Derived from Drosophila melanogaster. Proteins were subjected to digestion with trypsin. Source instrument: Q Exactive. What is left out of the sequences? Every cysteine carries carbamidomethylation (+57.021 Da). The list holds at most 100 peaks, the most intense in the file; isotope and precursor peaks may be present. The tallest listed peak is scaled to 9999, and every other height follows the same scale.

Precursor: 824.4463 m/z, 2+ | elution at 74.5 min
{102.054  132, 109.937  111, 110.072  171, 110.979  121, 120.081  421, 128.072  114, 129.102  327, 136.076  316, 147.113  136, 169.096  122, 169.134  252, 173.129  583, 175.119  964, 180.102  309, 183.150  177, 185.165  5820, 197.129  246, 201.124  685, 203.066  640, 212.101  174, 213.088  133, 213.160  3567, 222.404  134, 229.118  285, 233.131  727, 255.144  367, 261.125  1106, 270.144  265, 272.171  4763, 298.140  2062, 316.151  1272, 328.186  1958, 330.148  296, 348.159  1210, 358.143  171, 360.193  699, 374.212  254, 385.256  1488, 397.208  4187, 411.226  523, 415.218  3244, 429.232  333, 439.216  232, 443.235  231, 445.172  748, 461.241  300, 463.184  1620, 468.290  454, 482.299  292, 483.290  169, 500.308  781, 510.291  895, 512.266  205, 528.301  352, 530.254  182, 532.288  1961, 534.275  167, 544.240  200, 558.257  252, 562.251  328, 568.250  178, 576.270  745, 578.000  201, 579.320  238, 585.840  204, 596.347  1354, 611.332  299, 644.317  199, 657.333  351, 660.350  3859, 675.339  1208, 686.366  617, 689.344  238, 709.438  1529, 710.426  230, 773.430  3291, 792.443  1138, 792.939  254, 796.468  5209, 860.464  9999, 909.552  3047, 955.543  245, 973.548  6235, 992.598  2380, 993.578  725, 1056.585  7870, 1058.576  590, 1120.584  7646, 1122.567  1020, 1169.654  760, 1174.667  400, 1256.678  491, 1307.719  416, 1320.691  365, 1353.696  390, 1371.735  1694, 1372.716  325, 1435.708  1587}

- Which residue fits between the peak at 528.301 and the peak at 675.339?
  Difference 147.038, in line with methionine (M) with oxidation (residue mass 147.035).

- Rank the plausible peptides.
  VIDSIM(+15.99)LSIQM(+15.99)LPR, near certain, 99%

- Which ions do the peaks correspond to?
  173.129 [SI-28 internal] | 175.119 [y1] | 185.165 [a2] | 201.124 [SI internal] | 203.066 [DS internal] | 213.160 [b2] | 229.118 [ID internal] | 233.131 [IM(+15.99)-28 internal] | 255.144 [y2-17] | 261.125 [IM(+15.99) internal] | 272.171 [y2] | 298.140 [IDS-18 internal] | 316.151 [IDS internal] | 328.186 [b3] | 330.148 [SIM(+15.99)-18 internal] | 348.159 [SIM(+15.99) internal] | 374.212 [IM(+15.99)L internal] | 385.256 [y3] | 397.208 [b4-18] | 415.218 [b4] | 429.232 [IDSI internal] | 461.241 [SIM(+15.99)L internal] | 463.184 [DSIM(+15.99) internal] | 468.290 [y4-64] | 500.308 [a5] | 510.291 [b5-18] | 528.301 [b5] | 532.288 [y4] | 596.347 [y5-64] | 660.350 [y5] | 675.339 [b6] | 709.438 [y6-64] | 773.430 [y6] | 792.443 [parent-64^2] | 792.939 [parent-64^2 isotope] | 796.468 [y7-64] | 860.464 [y7] | 909.552 [y8-64] | 955.543 [y8-18] | 973.548 [y8] | 1056.585 [y9-64] | 1120.584 [y9] | 1320.691 [y11] | 1371.735 [y12-64]

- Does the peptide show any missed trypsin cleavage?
  Missed sites: 0.